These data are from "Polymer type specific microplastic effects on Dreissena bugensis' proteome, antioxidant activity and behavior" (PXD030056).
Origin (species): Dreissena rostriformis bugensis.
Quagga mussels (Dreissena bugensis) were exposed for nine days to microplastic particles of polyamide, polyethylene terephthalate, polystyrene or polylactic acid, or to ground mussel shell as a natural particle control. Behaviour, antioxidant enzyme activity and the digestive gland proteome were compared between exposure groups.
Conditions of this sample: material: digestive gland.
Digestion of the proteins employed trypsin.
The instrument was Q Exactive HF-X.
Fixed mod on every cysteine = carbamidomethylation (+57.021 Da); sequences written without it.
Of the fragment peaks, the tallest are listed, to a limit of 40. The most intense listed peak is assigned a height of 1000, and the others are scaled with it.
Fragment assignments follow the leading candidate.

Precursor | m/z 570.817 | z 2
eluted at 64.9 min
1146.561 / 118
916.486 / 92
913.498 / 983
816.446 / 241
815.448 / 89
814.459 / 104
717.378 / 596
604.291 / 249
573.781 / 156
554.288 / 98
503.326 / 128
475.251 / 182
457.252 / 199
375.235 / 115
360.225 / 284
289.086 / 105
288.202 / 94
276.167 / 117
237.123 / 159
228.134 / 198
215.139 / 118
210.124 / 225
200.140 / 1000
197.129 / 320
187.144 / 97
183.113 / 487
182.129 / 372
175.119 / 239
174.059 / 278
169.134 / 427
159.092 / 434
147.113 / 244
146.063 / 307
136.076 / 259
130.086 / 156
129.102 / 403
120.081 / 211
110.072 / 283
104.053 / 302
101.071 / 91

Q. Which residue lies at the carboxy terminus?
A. K (lysine).

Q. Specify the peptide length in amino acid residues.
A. It has 11 residues.

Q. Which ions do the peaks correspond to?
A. [(200.140, "a2"), (913.498, "y9"), (717.378, "y7"), (169.134, "int. VP-CO"), (129.102, "y1-H2O"), (197.129, "int. VP"), (360.225, "y4"), (604.291, "y6"), (147.113, "y1"), (816.446, "y8"), (210.124, "b2-H2O"), (457.252, "y9 2+"), (228.134, "b2"), (475.251, "y5"), (130.086, "y1-NH3"), (101.071, "a1")]

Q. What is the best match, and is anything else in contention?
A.
1) QVPVIEDGGVK (99%)

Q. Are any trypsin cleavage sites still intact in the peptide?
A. Zero missed sites.

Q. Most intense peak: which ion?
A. The peak at m/z 200.140 comes from a2, that is, the first 2 residues (QV), charge 1+, minus CO.

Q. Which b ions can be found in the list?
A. b2.

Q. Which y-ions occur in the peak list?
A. y1, y4, y5, y6, y7, y8 and y9.